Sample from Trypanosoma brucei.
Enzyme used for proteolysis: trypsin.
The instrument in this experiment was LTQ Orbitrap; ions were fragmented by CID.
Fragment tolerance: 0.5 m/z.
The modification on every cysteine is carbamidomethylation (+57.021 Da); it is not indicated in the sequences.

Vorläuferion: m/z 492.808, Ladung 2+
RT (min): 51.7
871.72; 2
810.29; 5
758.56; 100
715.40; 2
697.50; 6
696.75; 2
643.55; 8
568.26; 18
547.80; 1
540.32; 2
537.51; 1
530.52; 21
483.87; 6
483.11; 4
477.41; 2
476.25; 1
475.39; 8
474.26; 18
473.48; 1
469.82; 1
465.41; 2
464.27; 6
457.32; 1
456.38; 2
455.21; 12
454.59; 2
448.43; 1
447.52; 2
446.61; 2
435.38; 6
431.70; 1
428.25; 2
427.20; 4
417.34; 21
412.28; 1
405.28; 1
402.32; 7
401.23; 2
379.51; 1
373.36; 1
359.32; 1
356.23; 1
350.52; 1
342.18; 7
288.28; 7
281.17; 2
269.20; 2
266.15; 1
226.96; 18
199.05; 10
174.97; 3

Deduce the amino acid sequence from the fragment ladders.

The precursor appears at m/z 492.808 with charge 2+; its neutral mass is 983.601 Da.

Reading the y ions from the C-terminus, with water plus a proton (19.018) as the start:
y1 174.97: +155.95 = R
y2 288.28: +113.31 = L/I
y3 417.34: +129.06 = E
y4 530.52: +113.18 = L/I
y5 643.55: +113.03 = L/I
y6 758.56: +115.01 = D
y7 871.72: +113.16 = L/I
Subtracting the last y ion from MH+: 112.89 = L/I

b series (read from the N-terminus; start 1.007, a proton):
b2 226.96: +225.95 = maybe E + P, or L/I + L/I; order not shown
b3 342.18: +115.22 = D
b4 455.21: +113.03 = L/I
b5 568.26: +113.05 = L/I
b6 697.50: +129.24 = E
MH+ - H2O - last b ion: 269.10 = maybe L/I + R; order not shown

LIDLLEIR is the matched peptide, and its calculated mass is 983.602 Da. The steps do not tell L from I, so the letters chosen there are not shown by the ladders.

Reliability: 99%
Interpreted peaks: 174.97 y(1) | 199.05 a(2) | 226.96 b(2) | 288.28 y(2) | 342.18 b(3) | 417.34 y(3) | 455.21 b(4) | 456.38 b(4) isotope | 483.87 parent-H2O^2+ | 530.52 y(4) | 568.26 b(5) | 643.55 y(5) | 697.50 b(6) | 758.56 y(6) | 871.72 y(7)